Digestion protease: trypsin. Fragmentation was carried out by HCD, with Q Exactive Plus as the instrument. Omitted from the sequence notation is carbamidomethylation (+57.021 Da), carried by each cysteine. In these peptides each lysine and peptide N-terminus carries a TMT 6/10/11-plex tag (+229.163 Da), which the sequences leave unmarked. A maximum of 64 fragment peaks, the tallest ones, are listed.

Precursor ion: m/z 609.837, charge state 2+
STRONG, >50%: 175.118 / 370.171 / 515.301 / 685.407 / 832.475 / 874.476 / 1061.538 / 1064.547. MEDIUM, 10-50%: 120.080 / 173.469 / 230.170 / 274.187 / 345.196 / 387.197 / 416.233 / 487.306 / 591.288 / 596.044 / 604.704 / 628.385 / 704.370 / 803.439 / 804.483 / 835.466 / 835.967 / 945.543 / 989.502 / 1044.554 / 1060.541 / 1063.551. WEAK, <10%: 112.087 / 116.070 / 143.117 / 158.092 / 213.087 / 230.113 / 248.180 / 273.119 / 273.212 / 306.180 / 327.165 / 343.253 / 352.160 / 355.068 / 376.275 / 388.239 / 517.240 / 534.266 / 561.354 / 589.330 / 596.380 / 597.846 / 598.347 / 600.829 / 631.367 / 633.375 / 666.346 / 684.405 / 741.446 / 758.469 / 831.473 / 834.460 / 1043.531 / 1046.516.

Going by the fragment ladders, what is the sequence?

The precursor ion (m/z 609.837, charge 2+) has a neutral mass of 1217.659 Da.

y-ion series, C-terminus onward, starting at 19.018 (water plus a proton):
y1 175.118: +156.100 = R
y3 387.197: +212.079 = a gap that could be D + P
y4 534.266: +147.069 = F
y5 591.288: +57.022 = G
y6 704.370: +113.082 = L/I
y7 803.439: +99.069 = V
y8 874.476: +71.037 = A
Taking the last y ion from MH+ leaves 344.19 = D with the terminal +229.16

For the b series, read from the N-terminus and start from a proton (1.007):
b1 345.196: +344.189 = D with the terminal +229.16
b2 416.233: +71.037 = A
b3 515.301: +99.068 = V
b4 628.385: +113.084 = L/I
b5 685.407: +57.022 = G
b6 832.475: +147.068 = F
b8 1044.554: +212.079 = a gap that could be D + P
From the final b ion to the whole peptide (MH+ minus water): 156.10 = R

That gives DAVLGF[gap 212.079]R; these steps do not settle the rest. Mass does not tell L from I, so L stands for either.

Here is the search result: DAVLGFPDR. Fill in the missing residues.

Gap 212.079 -> PD (212.080)
Calculated mass 1217.661 Da; observed 1217.659 Da.

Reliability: near certain
Peak labels: 175.118 -> y1, 387.197 -> y3, 534.266 -> y4, 591.288 -> y5, 704.370 -> y6, 803.439 -> y7, 874.476 -> y8, 345.196 -> b1, 416.233 -> b2, 515.301 -> b3, 628.385 -> b4, 685.407 -> b5, 832.475 -> b6, 1044.554 -> b8, 158.092 -> y1-NH3, 273.119 -> y2-NH3, 370.171 -> y3-NH3, 517.240 -> y4-NH3, 388.239 -> a2, 487.306 -> a3, 804.483 -> a6, 600.829 -> precursor-H2O 2+, 213.087 -> int PD, 112.087 -> immonium R-NH3, 120.080 -> immonium F, 230.170 -> tag ion